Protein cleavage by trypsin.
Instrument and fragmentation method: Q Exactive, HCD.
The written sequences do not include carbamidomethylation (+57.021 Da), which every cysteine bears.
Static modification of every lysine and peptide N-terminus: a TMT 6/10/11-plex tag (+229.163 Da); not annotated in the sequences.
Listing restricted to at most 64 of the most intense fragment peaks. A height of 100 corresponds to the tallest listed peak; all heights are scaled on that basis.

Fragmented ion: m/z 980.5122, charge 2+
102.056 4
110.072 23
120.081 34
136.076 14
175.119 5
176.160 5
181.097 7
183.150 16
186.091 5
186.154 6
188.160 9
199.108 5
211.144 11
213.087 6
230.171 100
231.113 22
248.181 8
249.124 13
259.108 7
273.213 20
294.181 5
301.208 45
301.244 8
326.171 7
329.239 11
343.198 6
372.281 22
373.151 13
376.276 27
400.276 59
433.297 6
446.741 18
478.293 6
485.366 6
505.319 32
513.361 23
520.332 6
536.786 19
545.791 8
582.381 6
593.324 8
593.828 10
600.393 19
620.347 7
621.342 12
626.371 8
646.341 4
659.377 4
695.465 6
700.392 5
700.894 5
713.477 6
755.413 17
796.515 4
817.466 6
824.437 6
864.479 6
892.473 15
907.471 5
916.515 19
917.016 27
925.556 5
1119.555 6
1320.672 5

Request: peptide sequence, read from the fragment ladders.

The precursor, m/z 980.5122 with charge state 2+, has neutral mass 1959.010 Da.

y series (read from the C-terminus; start 19.018, water plus a proton):
y1 376.276: +357.258 = K(+229.16)
y2 505.319: +129.043 = E
y3 620.347: +115.028 = D
y5 824.437: +204.090 = tentatively F + G, order unknown
Final y -> MH+: 1135.58 = an unread stretch

b ladder as read from the N-terminus, with a proton (1.007) as the base:
b1 301.208: +300.201 = A with the terminal +229.16
b2 400.276: +99.068 = V
b3 513.361: +113.085 = L/I
b4 600.393: +87.032 = S
b5 713.477: +113.084 = L/I

From b 713.477, y 824.437 and the neutral mass: 423.11 = an unread stretch

The steps fix AVLSL<423.11><204.090>DEK, where a mass stands for residues that they leave open. Leu and Ile weigh the same, so both are written L.

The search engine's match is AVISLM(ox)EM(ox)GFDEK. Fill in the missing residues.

423.11 Da is M(ox)EM(ox), whose residues add up to 423.113.
204.090 Da is GF, whose residues add up to 204.090.
Whole peptide: calculated 1959.010 Da, measured 1959.010.

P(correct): 99%
Ions assigned:
* 102.056 = imm. E
* 120.081 = imm. F
* 230.171 = intact tag
* 273.213 = a1
* 301.208 = b1
* 372.281 = a2
* 376.276 = y1
* 400.276 = b2
* 485.366 = a3
* 505.319 = y2
* 513.361 = b3
* 582.381 = b4-H2O
* 600.393 = b4
* 620.347 = y3
* 695.465 = b5-H2O
* 713.477 = b5
* 796.515 = b6-CH4SO
* 824.437 = y5
* 907.471 = y6-CH4SO
* 925.556 = b7-CH4SO